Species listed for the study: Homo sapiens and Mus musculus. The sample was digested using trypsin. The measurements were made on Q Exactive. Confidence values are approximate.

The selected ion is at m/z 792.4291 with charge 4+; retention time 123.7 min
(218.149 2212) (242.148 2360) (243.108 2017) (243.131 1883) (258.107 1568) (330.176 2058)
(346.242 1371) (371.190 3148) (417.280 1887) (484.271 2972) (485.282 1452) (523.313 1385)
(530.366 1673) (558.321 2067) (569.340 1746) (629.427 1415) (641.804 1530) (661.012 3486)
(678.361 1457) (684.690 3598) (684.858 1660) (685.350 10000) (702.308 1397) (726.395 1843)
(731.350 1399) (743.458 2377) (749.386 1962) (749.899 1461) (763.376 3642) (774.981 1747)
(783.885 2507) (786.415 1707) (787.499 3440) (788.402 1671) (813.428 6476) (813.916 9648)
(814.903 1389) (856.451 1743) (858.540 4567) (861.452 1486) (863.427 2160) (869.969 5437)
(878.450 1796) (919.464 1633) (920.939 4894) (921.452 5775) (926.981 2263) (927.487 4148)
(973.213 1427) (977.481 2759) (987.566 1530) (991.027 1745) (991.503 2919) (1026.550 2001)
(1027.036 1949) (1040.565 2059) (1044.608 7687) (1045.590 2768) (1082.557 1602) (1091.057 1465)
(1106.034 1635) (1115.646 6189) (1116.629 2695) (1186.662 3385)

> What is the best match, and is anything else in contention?
KQAQILASEAEKAEQINQAAGEASAVLAKAK (0.99)

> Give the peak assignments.
y2 at 218.149; y3 at 346.242; y4 at 417.280; y5 at 530.366; y6 at 629.427; y8 at 787.499; y9 at 858.540; y10 at 987.566; y11 at 1044.608; y12 at 1115.646; y12++ at 558.321; y13 at 1186.662; b5 at 569.340; b10 at 1040.565; b14++ at 749.386; b15++ at 813.428; b16++ at 869.969; b17++ at 926.981; b18++ at 991.027; b18+++ at 661.012; b19++ at 1026.550; b19+++ at 684.690; y10-H2O++ at 485.282; y22-NH3++ at 1091.057; b16-NH3++ at 861.452; int QI at 242.148; int NQ at 243.108; int EQ at 258.107; int EQI at 371.190; b17++ isotope at 927.487

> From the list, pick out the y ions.
y2, y3, y4, y5, y6, y8, y9, y10, y11, y12 and y13.